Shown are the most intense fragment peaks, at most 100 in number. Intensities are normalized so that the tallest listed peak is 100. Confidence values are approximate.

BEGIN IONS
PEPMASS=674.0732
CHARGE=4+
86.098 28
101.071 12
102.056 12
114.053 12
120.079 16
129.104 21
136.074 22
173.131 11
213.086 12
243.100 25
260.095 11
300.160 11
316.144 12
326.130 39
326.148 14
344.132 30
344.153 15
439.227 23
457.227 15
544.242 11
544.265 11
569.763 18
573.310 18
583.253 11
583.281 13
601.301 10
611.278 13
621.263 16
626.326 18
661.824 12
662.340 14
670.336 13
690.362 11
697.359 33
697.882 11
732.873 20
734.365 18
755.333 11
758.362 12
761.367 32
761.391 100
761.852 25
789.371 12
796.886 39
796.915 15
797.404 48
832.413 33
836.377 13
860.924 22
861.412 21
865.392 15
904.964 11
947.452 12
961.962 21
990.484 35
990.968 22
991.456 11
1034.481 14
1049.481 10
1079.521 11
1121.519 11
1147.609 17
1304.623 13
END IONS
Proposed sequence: [Acetyl]-AETLSGLGDSGAAGAAALSSASSETGTRR - 0.99
Modifications: acetylation on the N-terminus; Elemental formula: C107H181N35O46; Backbone bonds with an ion: 14 of 28; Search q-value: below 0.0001; Protein: Scaffold attachment factor B1 (SAFB, Q15424); Protein positions: 2-30; Species: Homo sapiens; Observed mass: 2692.264 Da
Ions assigned:
86.10: L/I immonium
102.06: E immonium
114.05: b1
243.10: b2
326.13: b3-H2O
439.23: b4-H2O
457.23: b4
544.27: b5
573.31: y5-NH3
583.28: b6-H2O
626.33: y12++
661.82: y13++
697.36: y14++
732.87: y15++
761.39: y16++
789.37: y7-NH3
796.92: y17++
832.41: y18++
860.92: y19++
947.45: y9-NH3
961.96: y21++
990.48: y22++
1034.48: y10-NH3
1121.52: y11-NH3

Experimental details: Source species: Homo sapiens. Sample details: material: induced pluripotent stem cells; strain: 32R1-P32. enzyme=trypsin. What were the spectra measured on? TripleTOF 5600.